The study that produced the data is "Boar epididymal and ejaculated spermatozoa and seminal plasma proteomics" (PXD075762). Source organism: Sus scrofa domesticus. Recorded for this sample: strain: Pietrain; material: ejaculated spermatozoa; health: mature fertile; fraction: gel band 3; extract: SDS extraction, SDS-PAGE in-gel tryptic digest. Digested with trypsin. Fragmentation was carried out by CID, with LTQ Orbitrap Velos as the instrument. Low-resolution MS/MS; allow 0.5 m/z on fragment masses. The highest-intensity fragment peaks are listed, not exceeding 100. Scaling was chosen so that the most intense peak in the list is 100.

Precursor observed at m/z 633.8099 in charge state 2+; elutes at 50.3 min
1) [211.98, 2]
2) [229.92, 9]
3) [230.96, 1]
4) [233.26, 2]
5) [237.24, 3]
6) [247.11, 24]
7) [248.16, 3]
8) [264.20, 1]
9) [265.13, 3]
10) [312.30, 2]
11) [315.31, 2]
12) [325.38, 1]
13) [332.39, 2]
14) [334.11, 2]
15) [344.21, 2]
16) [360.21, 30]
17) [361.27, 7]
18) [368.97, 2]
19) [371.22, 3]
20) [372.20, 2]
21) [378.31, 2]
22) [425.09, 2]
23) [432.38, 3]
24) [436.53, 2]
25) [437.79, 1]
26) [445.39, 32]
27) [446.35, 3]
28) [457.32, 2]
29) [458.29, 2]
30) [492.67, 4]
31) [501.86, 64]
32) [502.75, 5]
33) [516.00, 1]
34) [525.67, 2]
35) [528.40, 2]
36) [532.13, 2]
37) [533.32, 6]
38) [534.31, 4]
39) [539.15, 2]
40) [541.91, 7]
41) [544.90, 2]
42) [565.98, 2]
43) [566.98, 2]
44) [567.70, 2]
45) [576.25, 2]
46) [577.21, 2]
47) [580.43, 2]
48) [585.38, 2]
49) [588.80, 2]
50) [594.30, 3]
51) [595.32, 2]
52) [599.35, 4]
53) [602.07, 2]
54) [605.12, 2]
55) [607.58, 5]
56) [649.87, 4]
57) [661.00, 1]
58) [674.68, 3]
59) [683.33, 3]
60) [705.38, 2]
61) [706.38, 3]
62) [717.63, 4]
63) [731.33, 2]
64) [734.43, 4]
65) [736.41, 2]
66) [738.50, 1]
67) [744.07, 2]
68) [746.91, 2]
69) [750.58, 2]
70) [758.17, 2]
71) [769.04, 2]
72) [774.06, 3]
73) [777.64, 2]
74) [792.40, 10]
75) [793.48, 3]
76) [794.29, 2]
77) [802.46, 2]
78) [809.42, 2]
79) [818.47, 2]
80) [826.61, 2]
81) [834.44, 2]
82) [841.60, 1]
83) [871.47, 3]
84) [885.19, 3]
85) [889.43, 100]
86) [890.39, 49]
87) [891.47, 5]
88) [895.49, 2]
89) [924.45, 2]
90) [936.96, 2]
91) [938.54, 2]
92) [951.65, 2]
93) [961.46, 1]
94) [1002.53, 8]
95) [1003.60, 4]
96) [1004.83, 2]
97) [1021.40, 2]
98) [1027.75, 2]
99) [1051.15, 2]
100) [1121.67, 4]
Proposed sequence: YTLPSGDTAWR
Estimated confidence: 99%
PTMs: none | Formula: C57H83N15O18 | Calculated mass: 1265.6041 Da | Precursor mass error: +0.9 ppm | Share of listed intensity explained: 65% | Bonds covered: 6 of 10 | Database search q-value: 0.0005 | Precursor neutral mass: 1265.605 Da | Order not fixed by the main ion series: Y1-T2, S5-D7, W10-R11
Peak annotations:
a2: 237.24
b2-18: 247.11
b2: 265.13
b3-18: 360.21
y2: 361.27
y3: 432.38
y8^2: 445.39
y9^2: 501.86
y4: 533.32
a7: 706.38
b7: 734.43
y7: 792.40
y7 13C: 793.48
y8-18: 871.47
y8: 889.43
y8 13C: 890.39
y9: 1002.53
y9 13C: 1003.60